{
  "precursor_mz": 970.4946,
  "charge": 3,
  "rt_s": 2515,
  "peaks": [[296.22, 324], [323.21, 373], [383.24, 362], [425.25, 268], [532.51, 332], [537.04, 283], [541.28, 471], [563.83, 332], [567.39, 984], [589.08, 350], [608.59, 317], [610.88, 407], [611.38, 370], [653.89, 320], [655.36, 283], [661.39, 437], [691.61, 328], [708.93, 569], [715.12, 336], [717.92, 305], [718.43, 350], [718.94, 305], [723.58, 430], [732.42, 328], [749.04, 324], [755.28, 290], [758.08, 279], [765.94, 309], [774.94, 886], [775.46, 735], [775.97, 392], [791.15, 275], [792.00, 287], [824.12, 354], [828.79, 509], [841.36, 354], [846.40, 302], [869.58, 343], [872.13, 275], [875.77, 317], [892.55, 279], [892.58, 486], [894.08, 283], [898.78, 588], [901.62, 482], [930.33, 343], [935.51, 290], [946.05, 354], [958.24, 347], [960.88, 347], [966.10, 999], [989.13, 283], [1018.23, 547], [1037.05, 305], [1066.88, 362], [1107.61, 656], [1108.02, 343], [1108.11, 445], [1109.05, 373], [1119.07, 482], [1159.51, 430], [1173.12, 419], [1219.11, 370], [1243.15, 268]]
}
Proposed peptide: SRLPIPESQVITINPELPVEEAAEDY 90%
Elemental formula: C129H205N31O45
Calculated monoisotopic mass: 2908.4706 Da
Precursor mass error: -3.0 ppm
Bonds covered: 6 of 25
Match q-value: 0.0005
Protein match: 6-phosphogluconolactonase (PGLS, O95336)
Protein positions: 101-126
Organism: Homo sapiens
Residues whose order the peaks leave open: S1-I5, P6-I11, P15-A23, E24-Y26
Interpreted peaks: 567.39 b5; 610.88 b11^2+; 661.39 b12^2+; 717.92 b13^2+; 774.94 b14^2+; 935.51 b17-H2O^2+; 1107.61 b10 or b20^2+; 1243.15 b23^2+

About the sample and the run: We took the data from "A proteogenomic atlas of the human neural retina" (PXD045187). Taxonomy: Homo sapiens. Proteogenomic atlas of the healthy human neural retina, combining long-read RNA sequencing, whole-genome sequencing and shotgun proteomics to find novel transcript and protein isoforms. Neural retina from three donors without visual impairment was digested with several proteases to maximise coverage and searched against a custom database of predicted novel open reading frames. The sample: material: neural retina; clinical group: healthy (no visual impairment). For digestion, chymotrypsin was used. The instrument was timsTOF Pro 2. Low-resolution MS/MS; allow 0.5 m/z on fragment masses.